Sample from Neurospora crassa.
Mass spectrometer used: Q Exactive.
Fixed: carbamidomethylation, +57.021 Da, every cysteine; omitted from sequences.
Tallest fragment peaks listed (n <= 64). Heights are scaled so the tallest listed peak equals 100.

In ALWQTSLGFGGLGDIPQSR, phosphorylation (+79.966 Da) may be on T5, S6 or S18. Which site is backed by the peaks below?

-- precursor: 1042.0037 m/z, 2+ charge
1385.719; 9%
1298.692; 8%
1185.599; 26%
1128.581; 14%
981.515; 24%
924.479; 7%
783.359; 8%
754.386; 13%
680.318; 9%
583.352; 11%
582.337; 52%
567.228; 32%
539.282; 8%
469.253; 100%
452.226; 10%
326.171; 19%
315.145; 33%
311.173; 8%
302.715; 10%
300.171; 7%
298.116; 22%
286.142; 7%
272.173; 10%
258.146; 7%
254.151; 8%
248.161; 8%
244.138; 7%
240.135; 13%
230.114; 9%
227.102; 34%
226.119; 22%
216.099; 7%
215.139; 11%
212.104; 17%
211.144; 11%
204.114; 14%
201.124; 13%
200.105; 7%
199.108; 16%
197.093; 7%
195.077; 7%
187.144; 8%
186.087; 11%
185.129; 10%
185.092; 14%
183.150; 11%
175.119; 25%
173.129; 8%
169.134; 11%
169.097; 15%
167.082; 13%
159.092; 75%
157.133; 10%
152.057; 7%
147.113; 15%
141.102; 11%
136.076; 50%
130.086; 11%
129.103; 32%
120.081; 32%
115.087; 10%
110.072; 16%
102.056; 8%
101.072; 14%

Agreement with y4 at 567.228 and y5 at 680.318 is found for S18 but not for S6. Looking at y4 at 567.228 and y5 at 680.318, the match is with S18, not with T5. The modification sits at S18, so the peptide is ALWQTSLGFGGLGDIPQS(+79.97)R.

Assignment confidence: very high, 99%
Ions assigned: [(101.07, "Q immonium"), (120.08, "F immonium"), (157.13, "a2"), (159.09, "W immonium"), (173.13, "int(SL-CO)"), (175.12, "y1"), (183.15, "int(IP-CO)"), (185.13, "b2"), (201.12, "int(SL)"), (211.14, "int(IP)"), (212.10, "int(QT-H2O)"), (226.12, "int(PQ)"), (230.11, "int(QT)"), (240.14, "int(SLG-H2O)"), (244.14, "y2-H3PO4"), (258.15, "int(SLG)"), (272.17, "int(LW-CO)"), (286.14, "int(LGD)"), (300.17, "int(LW)"), (315.15, "int(WQ)"), (326.17, "int(DIP)"), (469.25, "y4-H3PO4"), (567.23, "y4"), (582.34, "y5-H3PO4"), (680.32, "y5"), (754.39, "y7-H3PO4"), (924.48, "y9-H3PO4"), (981.52, "y10-H3PO4"), (1128.58, "y11-H3PO4"), (1185.60, "y12-H3PO4"), (1298.69, "y13-H3PO4"), (1385.72, "b14-H2O")]